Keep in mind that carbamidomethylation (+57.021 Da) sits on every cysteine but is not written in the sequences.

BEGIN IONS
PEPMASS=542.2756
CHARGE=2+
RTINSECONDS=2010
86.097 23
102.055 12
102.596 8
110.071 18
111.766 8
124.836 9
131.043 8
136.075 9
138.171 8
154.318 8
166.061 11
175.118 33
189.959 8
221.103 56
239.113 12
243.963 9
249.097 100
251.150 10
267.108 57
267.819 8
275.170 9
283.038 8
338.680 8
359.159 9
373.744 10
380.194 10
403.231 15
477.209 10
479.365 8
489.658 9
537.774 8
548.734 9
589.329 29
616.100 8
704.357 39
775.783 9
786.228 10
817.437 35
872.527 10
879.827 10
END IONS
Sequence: EHIDSVLDR (high, 99%)
Error: +0.9 ppm; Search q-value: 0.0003; Precursor neutral mass: 1082.537 Da; Stretches of unproven order: E1-H2, S5-V6, L7-D8
Explained peaks:
- 86.097: imm. L/I
- 102.055: a1
- 110.071: imm. H
- 175.118: y1
- 239.113: a2
- 249.097: b2-H2O
- 251.150: internal HI
- 267.108: b2
- 380.194: b3
- 403.231: y3
- 477.209: b4-H2O
- 589.329: y5
- 704.357: y6
- 817.437: y7

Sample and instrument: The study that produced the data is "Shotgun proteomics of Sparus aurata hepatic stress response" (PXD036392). The sample derives from Sparus aurata. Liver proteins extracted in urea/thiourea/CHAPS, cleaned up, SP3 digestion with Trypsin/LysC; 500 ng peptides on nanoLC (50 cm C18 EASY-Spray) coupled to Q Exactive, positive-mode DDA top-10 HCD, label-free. Protease for the digest: trypsin. Run on Q Exactive.